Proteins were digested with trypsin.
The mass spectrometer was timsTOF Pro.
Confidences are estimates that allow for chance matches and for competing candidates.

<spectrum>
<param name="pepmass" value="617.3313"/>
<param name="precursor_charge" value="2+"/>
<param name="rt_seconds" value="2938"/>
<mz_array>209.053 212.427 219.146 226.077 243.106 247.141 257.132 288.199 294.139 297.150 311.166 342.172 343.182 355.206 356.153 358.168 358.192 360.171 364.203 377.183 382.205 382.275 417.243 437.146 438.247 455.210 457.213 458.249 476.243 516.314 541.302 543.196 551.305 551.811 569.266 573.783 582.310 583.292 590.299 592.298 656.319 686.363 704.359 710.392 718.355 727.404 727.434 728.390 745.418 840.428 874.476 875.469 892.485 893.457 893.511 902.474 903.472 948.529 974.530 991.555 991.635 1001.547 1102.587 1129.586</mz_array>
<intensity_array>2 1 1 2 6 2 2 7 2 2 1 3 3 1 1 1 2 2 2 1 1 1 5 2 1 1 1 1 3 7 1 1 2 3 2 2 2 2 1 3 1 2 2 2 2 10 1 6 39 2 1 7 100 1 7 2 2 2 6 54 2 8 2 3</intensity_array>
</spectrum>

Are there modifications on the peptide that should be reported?
None.

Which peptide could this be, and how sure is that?
NQVFQTVELR (almost certain)

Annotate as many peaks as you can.
288.199 y2 +LR
417.243 y3 +E
516.314 y4 +V
745.418 y6 +QT
892.485 y7 +F
991.555 y8 +V
243.106 b2 +NQ
342.172 b3 +V
718.355 b6 +FQT
727.404 y6-H2O
728.390 y6-NH3
364.203 y6-H2O^2+
874.476 y7-H2O
875.469 y7-NH3
974.530 y8-NH3
1102.587 y9-NH3
551.305 y9-H2O^2+
219.146 internal VF-CO
247.141 internal VF
377.183 internal FQT
551.811 y9-H2O^2+ isotope

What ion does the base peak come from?
m/z 892.485: y7, the last 7 residues (FQTVELR), charge 1+.